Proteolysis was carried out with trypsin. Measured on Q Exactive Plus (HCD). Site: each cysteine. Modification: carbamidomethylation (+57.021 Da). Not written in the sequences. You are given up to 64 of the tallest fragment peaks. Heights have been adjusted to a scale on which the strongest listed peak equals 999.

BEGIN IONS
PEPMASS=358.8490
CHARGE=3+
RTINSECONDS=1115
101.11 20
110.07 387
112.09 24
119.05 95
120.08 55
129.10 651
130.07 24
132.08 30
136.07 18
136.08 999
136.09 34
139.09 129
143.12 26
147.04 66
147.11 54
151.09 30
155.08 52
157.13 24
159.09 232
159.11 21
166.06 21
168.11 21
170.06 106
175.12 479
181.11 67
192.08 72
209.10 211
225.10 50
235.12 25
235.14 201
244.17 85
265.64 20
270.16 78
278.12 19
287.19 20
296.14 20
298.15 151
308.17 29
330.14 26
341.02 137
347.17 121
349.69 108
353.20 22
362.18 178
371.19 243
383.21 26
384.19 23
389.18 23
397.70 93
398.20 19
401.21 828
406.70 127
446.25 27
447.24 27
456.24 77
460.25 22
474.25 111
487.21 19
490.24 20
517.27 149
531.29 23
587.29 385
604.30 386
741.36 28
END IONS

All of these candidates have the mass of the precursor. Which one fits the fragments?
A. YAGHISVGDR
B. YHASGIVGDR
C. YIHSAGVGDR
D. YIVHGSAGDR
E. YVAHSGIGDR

YVAHSGIGDR, option E. Per candidate, the matched b and y ions number 3 for A, 3 for B, 3 for C, 3 for D and 9 for E.

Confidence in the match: 99%
Identified fragments: imm Y (136.08); y1 (175.12); imm H (110.07); y6 (604.30); y7++ (371.19); AH internal (209.10); a2 (235.14); y7-H2O++ (362.18); y5 (517.27); y8++ (406.70); y3 (347.17); y8-H2O++ (397.70); y9++ (456.24); AH-CO internal (181.11); HS internal (225.10); VAH internal (308.17); y7 (741.36); y9-H2O++ (447.24); y3-NH3 (330.14); imm R-NH3 (112.09); y4 (460.25); AHS internal (296.14); AHS-H2O internal (278.12)